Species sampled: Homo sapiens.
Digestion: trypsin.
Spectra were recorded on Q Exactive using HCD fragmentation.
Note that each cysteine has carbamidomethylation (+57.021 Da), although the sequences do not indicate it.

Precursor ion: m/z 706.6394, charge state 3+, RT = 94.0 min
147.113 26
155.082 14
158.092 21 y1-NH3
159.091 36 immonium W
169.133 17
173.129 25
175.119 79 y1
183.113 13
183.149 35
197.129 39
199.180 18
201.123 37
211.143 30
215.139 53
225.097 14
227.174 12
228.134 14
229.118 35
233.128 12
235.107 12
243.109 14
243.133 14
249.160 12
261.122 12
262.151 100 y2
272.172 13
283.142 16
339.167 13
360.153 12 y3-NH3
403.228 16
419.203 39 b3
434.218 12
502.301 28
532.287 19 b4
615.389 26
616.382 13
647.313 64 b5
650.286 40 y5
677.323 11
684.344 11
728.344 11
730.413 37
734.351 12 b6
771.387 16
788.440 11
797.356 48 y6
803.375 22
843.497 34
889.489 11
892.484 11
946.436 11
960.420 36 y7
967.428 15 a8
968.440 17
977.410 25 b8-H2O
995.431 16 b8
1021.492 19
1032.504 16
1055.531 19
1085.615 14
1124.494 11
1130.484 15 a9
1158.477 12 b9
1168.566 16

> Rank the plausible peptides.
RFDIDSCTYYFSWDSR (confidence 99%)

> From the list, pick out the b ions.
b3, b4, b5, b6, b8 and b9.